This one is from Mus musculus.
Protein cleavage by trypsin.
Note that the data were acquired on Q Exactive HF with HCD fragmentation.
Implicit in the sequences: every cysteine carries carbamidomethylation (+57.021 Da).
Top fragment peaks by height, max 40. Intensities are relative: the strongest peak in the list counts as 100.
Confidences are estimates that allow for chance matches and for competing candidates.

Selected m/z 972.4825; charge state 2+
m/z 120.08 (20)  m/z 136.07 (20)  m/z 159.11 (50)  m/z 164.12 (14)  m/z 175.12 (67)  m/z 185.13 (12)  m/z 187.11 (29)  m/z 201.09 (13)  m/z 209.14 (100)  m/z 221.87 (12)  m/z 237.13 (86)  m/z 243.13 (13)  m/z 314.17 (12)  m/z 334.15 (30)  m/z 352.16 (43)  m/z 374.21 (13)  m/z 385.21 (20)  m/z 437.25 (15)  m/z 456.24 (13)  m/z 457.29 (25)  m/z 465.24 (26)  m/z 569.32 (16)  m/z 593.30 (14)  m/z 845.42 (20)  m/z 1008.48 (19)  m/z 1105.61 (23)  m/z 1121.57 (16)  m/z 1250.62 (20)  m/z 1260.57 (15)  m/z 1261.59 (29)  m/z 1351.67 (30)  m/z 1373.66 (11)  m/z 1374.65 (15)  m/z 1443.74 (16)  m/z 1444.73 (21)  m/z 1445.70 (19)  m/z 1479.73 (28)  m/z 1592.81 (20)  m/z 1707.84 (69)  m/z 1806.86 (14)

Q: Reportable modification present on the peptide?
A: No, there is none to report.

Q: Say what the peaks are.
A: y1 (175.12); y7 (845.42); y8 (1008.48); y9 (1121.57); y10 (1250.62); y11 (1351.67); y12 (1479.73); y13 (1592.81); y14 (1707.84); b2 (237.13); b3 (352.16); b4 (465.24); b5 (593.30); b3-H2O (334.15); a2 (209.14); a4 (437.25); int. IA (185.13); int. EL (243.13); int. EIA (314.17); int. VDIQ (456.24); immonium Y (136.07)

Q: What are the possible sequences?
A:
1. HVDIQTELYLEEIADR - 99%

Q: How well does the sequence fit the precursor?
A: From the calculated m/z, 972.4891, an error of -6.8 ppm follows.

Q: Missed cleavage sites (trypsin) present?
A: Zero.

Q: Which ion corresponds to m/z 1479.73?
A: At m/z 1479.73: y12, corresponding to the last 12 residues (QTELYLEEIADR), charge 1+.